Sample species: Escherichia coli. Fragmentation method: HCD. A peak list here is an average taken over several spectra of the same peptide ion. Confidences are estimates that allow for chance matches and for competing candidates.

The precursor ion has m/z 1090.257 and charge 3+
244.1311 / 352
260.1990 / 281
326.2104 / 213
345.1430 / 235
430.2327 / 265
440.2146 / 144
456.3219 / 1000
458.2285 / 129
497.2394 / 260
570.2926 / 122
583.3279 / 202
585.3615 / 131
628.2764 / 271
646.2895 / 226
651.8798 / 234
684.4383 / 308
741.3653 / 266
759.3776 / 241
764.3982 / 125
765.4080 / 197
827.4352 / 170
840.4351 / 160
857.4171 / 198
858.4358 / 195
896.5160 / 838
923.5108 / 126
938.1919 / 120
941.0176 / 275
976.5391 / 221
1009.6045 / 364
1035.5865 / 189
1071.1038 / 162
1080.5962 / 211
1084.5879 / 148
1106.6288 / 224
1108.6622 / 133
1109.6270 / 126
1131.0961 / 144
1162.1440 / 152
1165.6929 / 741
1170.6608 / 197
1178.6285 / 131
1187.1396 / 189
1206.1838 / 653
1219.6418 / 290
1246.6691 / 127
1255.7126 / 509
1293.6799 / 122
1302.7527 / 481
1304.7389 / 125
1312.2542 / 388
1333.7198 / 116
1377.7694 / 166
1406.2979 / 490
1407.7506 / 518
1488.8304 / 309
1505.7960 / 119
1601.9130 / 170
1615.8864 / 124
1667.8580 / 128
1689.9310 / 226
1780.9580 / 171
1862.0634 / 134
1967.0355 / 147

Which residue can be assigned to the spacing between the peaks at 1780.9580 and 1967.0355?
Delta = 186.0775; match: tryptophan (W) (residue mass 186.0793).

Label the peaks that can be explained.
mz,ion
260.1990,y2
456.3219,y4
585.3615,y5
684.4383,y6
896.5160,y8
1009.6045,y9
1108.6622,y10
1165.6929,y11
1302.7527,y12
651.8798,y12 2+
1488.8304,y13
1601.9130,y14
1862.0634,y16
1035.5865,y18 2+
1071.1038,y19 2+
1106.6288,y20 2+
1170.6608,y21 2+
1206.1838,y22 2+
1255.7126,y23 2+
1312.2542,y24 2+
1377.7694,y25 2+
1406.2979,y26 2+
345.1430,b4
458.2285,b5
646.2895,b7
759.3776,b8
858.4358,b9
1667.8580,b17
1780.9580,b18
1967.0355,b19
1187.1396,b23 2+
1162.1440,y21-NH3 2+
440.2146,b5-H2O
497.2394,b6-H2O
628.2764,b7-H2O
741.3653,b8-H2O
840.4351,b9-H2O
1178.6285,b23-NH3 2+
1333.7198,b26-H2O 2+
430.2327,a5
1084.5879,parent-NH3 3+

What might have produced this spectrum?
TADGLGMLVAQAAHAFLLWHGVLPDVEPVIK (confidence 99%)

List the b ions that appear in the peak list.
b4, b5, b7, b8, b9, b17, b18, b19 and b23.